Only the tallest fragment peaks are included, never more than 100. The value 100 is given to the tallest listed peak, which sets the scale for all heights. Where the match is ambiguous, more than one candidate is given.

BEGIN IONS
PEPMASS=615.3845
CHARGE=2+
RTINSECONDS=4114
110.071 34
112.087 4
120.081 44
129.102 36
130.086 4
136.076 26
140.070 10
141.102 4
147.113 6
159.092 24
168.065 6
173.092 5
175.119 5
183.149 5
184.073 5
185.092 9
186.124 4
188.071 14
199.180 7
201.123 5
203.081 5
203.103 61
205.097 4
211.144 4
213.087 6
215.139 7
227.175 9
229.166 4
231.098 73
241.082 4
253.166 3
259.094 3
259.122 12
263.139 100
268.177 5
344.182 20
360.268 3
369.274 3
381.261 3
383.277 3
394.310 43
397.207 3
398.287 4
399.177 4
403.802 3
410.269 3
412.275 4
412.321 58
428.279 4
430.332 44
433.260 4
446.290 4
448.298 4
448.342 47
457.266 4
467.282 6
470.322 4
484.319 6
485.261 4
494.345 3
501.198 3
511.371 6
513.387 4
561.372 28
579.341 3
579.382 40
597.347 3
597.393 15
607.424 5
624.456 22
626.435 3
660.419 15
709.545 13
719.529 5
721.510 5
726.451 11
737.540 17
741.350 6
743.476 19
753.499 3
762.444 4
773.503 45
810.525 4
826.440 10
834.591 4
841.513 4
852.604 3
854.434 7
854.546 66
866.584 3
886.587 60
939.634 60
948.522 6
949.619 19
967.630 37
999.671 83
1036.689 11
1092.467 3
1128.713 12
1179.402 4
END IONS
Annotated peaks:
ion	m/z
immonium R-NH3	112.09
immonium F	120.08
LP-CO internal	183.15
LL-CO internal	199.18
a2	203.10
LP internal	211.14
b2-H2O	213.09
LL internal	227.18
b2	231.10
y2	263.14
b3	344.18
LIR internal	383.28
IRK internal	398.29
b4	457.27
b8++	484.32
LIRK internal	511.37
y5	660.42
b6	726.45
y6	773.50
b7	854.55
y7	886.59
a8	939.63
b8-H2O	949.62
b8	967.63
y8	999.67
y9	1128.71
Leading candidate: TELLIRKLPF
Assignment confidence: almost certain, 99%
Competing matches: nothing close
Formula: C59H100N14O14
Precursor mass error: +0.1 ppm
Bonds covered: 8 of 9
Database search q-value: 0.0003
Measured neutral mass: 1228.754 Da
Order not shown by the fragments: P9-F10

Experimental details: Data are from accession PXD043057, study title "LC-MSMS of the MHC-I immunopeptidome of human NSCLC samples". This one is from Homo sapiens. The spectra come from peptides that were not subjected to protease digestion. The mass spectrometer was orbitrap.